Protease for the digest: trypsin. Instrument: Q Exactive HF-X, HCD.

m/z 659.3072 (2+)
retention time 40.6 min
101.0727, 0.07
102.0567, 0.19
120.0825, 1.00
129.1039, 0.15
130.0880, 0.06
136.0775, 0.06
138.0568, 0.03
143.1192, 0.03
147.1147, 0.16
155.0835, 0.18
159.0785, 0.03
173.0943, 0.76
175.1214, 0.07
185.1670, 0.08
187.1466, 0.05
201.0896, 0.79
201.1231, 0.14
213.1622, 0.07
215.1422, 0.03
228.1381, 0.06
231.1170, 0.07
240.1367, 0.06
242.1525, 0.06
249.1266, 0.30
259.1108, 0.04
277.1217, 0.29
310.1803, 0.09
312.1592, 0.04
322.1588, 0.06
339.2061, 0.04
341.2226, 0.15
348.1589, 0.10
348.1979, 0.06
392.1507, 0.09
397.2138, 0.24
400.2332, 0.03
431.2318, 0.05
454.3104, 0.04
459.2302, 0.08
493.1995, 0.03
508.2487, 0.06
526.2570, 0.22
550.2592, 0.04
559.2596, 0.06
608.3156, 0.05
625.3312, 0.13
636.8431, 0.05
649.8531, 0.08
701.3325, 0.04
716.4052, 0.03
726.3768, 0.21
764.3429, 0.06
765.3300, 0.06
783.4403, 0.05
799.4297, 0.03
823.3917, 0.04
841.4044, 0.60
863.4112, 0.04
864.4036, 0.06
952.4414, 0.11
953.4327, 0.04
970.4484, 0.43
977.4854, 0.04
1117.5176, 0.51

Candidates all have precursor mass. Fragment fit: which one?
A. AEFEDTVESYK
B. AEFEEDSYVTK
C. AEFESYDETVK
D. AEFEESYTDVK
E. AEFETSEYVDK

A, i.e. AEFEDTVESYK. Compare the matched b and y ions: 12 for A, 7 for B, 7 for C, 8 for D and 7 for E.

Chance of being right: 0.99
Peak identities: immonium E 102.06; immonium F 120.08; y(1)-H2O 129.10; y(1)-NH3 130.09; immonium Y 136.08; y(1) 147.11; a(2) 173.09; b(2) 201.09; int(EF-CO) 249.13; int(EF-H2O) 259.11; int(EF) 277.12; y(2) 310.18; b(3) 348.16; int(FED) 392.15; y(3) 397.21; int(FEDT) 493.20; y(4)-H2O 508.25; y(4) 526.26; y(9)-H2O^2 550.26; y(9)^2 559.26; y(5) 625.33; y(6) 726.38; y(7)-H2O 823.39; y(7) 841.40; y(8)-H2O 952.44; y(8) 970.45; y(9) 1117.52